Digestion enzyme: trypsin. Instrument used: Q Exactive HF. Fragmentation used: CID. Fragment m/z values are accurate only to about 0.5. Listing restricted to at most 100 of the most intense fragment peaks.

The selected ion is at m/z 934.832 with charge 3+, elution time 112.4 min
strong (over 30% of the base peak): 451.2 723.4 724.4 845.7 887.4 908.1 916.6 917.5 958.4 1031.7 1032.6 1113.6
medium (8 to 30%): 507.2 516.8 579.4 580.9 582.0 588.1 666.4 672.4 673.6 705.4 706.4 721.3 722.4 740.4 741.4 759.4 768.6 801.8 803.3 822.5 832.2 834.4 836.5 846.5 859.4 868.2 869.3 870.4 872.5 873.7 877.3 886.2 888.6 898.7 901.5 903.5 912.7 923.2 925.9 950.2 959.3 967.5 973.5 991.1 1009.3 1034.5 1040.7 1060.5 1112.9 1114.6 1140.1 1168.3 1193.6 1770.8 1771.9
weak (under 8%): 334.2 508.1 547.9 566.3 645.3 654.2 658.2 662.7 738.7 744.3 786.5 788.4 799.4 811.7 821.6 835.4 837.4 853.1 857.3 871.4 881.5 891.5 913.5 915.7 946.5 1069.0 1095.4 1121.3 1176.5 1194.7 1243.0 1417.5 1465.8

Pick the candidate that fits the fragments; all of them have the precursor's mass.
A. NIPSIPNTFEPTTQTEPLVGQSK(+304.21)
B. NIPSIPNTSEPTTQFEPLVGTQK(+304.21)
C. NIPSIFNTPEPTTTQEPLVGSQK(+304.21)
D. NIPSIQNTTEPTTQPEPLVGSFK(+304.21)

Candidate C.

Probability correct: 99%
Peak assignments:
mz,ion
451.2,y1
579.4,y2
666.4,y3
723.4,y4
822.5,y5
1032.6,y7
516.8,y7++
645.3,y9++
845.7,y13++
958.4,y15++
1009.3,y16++
672.4,b6
786.5,b7
887.4,b8
1113.6,b10
821.6,b15++
1770.8,b16
886.2,b16++
991.1,b18++
1040.7,b19++
1069.0,b20++
1112.9,b21++
1176.5,b22++
705.4,y4-H2O
836.5,y13-H2O++
507.2,b5-H2O
967.5,b9-NH3
1193.6,b11-NH3
1031.7,b19-H2O++
508.1,b5-H2O isotope
724.4,y4 isotope
1114.6,b10 isotope
1194.7,b11-NH3 isotope
1771.9,b16 isotope